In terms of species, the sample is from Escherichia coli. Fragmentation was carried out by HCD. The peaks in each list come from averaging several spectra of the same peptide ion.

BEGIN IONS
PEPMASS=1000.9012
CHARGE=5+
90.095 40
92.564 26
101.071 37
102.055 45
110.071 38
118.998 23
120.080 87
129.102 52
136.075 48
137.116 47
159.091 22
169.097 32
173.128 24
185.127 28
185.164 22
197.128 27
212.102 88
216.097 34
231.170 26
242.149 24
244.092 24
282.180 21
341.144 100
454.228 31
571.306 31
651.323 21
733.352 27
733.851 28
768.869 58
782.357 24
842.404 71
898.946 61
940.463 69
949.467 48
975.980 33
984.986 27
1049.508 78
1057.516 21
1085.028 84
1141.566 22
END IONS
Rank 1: LSAC(+57.02)HNVLFTGHQAFLTAEALTSISQTTLQNLSNLEKGETCPNELV
Match probability: 90%
Formula: C216H347N59O73S2 | Calculated mass: 4999.4696 Da | Backbone bonds with an ion: 12 of 45 | Protein: D-lactate dehydrogenase (ldhA, P52643) | Location: 284-329 | Protein's organism: Escherichia coli
Marked peaks: 231.17 = y2 | 571.31 = y5 | 782.36 = b7 | 733.35 = b13++ | 768.87 = b14++ | 842.40 = b15++ | 898.95 = b16++ | 949.47 = b17++ | 984.99 = b18++ | 1049.51 = b19++ | 1085.03 = b20++ | 1141.57 = b21++ | 940.46 = b17-H2O++ | 975.98 = b18-H2O++ | 173.13 = a2 | 185.13 = internal AL | 212.10 = internal PN | 216.10 = internal SQ | 242.15 = internal LQ | 244.09 = internal NE | 341.14 = internal PNE | 454.23 = internal PNEL | 101.07 = Imm-Q | 102.06 = Imm-E | 110.07 = Imm-H | 120.08 = Imm-F | 733.85 = b13++ M+1